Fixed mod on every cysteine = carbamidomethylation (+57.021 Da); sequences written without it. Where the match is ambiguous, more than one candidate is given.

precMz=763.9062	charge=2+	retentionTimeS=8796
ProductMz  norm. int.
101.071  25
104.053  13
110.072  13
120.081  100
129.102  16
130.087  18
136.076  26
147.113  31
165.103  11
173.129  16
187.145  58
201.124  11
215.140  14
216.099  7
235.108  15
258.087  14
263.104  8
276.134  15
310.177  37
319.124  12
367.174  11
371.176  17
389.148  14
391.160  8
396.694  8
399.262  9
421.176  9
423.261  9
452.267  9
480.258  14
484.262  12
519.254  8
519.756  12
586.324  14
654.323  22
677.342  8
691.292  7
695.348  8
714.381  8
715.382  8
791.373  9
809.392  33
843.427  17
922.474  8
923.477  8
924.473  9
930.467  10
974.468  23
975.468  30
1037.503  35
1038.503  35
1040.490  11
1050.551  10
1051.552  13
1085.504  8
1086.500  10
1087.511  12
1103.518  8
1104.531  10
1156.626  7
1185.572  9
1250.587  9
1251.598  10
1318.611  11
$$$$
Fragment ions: y1+ at 147.113, imm(Y) at 136.076, y6+ at 654.323, y1-NH3+ at 130.087, b3+ at 371.176, y1-H2O+ at 129.102, b2+ at 258.087, imm(H) at 110.072, b4+ at 484.262, y8+ at 930.467, y12++ at 715.382, y10+ at 1156.626
Suggested sequence: PCILIYIPDGHTK, probability 0.98
Precursor error: +1.0 ppm
Share of listed intensity explained: 19%
Backbone bonds with an ion: 7 of 12
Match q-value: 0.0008
Peptide ends: one end was not made by the enzyme

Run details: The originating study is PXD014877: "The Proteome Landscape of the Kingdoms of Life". Experimental condition: organism: Gallus gallus; fraction: high-pH fraction 7. The proteins were cleaved with trypsin. For these measurements the instrument was Q Exactive and fragmentation was done by HCD.